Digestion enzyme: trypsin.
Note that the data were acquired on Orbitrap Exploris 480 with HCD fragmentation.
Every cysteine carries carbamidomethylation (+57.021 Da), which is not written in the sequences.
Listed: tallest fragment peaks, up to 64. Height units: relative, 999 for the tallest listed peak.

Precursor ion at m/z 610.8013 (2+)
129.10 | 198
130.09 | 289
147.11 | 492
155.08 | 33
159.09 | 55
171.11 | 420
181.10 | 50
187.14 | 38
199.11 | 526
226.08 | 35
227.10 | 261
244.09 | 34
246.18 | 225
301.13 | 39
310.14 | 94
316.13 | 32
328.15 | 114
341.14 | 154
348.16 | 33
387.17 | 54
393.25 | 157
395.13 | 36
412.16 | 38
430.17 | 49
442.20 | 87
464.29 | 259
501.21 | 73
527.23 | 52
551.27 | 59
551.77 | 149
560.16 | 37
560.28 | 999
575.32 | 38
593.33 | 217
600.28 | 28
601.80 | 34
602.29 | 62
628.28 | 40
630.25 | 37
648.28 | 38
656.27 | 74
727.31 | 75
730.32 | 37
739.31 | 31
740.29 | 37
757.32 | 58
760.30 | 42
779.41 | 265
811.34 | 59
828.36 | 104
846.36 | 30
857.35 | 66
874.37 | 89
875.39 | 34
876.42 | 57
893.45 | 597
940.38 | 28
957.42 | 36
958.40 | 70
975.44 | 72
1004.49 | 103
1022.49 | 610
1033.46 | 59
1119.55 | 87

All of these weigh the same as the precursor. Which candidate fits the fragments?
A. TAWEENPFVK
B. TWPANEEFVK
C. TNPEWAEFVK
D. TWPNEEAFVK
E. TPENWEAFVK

Answer: E

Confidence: 99%
Assignments: 129.10 = y1-H2O; 130.09 = y1-NH3; 147.11 = y1; 159.09 = imm. W; 171.11 = a2; 181.10 = b2-H2O; 199.11 = b2; 226.08 = internal EN-H2O; 227.10 = internal PE; 244.09 = internal EN; 246.18 = y2; 301.13 = internal NW; 310.14 = b3-H2O; 316.13 = internal WE; 328.15 = b3; 341.14 = internal PEN; 348.16 = internal EAF; 387.17 = internal WEA; 393.25 = y3; 412.16 = internal ENW-H2O; 430.17 = internal ENW; 442.20 = b4; 464.29 = y4; 501.21 = internal NWEA; 527.23 = internal PENW; 551.27 = y9-H2O++; 551.77 = y9-NH3++; 560.28 = y9++; 575.32 = y5-H2O; 593.33 = y5; 600.28 = a5; 601.80 = p-H2O++; 602.29 = p-NH3++; 628.28 = b5; 656.27 = internal PENWE; 739.31 = b6-H2O; 740.29 = b6-NH3; 757.32 = b6; 779.41 = y6; 828.36 = b7; 876.42 = y7-NH3; 893.45 = y7; 957.42 = b8-H2O; 958.40 = b8-NH3; 1004.49 = y8-H2O; 1022.49 = y8; 1119.55 = y9